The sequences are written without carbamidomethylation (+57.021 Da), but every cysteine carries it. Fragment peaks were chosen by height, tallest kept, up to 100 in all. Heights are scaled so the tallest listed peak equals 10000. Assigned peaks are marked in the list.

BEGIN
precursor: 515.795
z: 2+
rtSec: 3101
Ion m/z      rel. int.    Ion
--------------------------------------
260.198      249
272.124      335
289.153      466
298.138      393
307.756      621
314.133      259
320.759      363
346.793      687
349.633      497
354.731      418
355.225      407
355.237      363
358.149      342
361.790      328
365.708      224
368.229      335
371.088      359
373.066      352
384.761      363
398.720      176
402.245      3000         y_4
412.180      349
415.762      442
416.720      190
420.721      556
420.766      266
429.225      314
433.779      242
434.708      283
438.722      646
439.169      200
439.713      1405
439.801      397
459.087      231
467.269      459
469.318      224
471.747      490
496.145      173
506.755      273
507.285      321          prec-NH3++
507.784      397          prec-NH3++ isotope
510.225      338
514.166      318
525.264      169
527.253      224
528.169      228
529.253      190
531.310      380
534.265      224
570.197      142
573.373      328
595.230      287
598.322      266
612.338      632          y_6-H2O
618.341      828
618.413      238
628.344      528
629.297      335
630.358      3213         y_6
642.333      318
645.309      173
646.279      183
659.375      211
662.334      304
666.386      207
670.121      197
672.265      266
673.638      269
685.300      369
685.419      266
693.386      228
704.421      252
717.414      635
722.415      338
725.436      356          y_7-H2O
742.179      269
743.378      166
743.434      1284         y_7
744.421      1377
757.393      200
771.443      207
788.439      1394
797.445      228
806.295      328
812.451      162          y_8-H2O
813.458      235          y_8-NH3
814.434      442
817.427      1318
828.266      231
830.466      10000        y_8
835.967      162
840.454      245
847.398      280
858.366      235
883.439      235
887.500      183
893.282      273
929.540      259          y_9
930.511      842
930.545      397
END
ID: TVSLLDGGLR
Chance of being right: 99%
Close rivals: -
Modifications: none; Molecular formula: C44H79N13O15; Bond coverage: 5 of 9; Source protein: Sulfurtransferase (MPST, A0A3Q1M9D2); Location: 406-415; Organism: Bos taurus; Order taken from the database: L5-D6, G7-R10

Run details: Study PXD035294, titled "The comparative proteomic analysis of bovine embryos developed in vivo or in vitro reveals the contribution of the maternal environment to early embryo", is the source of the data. Sampled organism(s): Bos taurus. Digested with trypsin. Mass spectrometer used: timsTOF.